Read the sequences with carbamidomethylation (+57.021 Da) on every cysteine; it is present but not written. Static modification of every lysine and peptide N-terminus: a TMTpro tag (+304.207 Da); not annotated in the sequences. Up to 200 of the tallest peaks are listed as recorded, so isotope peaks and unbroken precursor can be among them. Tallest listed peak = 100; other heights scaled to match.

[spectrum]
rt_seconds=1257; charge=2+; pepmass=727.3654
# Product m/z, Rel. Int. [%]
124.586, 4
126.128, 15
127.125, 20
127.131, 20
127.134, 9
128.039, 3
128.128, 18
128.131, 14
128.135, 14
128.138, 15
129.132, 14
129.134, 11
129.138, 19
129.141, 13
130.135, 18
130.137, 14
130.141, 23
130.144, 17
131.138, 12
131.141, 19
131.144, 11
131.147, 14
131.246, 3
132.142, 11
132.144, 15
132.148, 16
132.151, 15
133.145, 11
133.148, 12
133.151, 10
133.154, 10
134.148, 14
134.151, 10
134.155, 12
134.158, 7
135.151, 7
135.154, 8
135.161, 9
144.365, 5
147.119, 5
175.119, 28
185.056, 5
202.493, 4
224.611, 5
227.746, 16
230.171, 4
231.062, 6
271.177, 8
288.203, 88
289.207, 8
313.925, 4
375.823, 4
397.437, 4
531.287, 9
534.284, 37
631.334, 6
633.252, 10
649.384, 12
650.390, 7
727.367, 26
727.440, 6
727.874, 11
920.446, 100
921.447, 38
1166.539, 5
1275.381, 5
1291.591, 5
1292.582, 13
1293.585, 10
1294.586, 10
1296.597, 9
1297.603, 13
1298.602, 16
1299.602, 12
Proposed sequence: NDPYEQDIR
ID confidence: 99%
PTMs: only the fixed ones
Mass error: -0.5 ppm
Intensity explained: 82%
Backbone bonds with an ion: 5 of 8
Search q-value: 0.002
Organism: Homo sapiens
Residues whose order the peaks leave open: N1-D2, Y4-E5, Q6-D7
Marked peaks: y7 (920.446), y2 (288.203), y7 isotope (921.447), b2 (534.284), y1 (175.119), prec^2+ (727.367), reporter (130.141), reporter (127.125), reporter (127.131), reporter (129.138), reporter (131.141), reporter (128.128), reporter (130.135), reporter (130.144), reporter (132.148), reporter (132.151), reporter (128.138), reporter (126.128), reporter (132.144), reporter (128.131), reporter (128.135), reporter (134.148), reporter (130.137), reporter (129.132), reporter (131.147), reporter (129.141), reporter (131.138), reporter (133.148), reporter (134.155), prec^2+ isotope (727.874), reporter (133.145), reporter (131.144), reporter (129.134), reporter (132.142), reporter (133.151), reporter (133.154), int. PYEQD (633.252), reporter (134.151), reporter (127.134), reporter (135.161), y4 (531.287), reporter (135.154), y2-17 (271.177), y2 isotope (289.207), reporter (134.158), reporter (135.151), b3 (631.334), b7 (1166.539)

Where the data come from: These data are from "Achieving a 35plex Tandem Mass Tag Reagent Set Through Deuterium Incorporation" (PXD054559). Sampled organism(s): Homo sapiens. The proteins had been digested by trypsin. Fragmentation | HCD.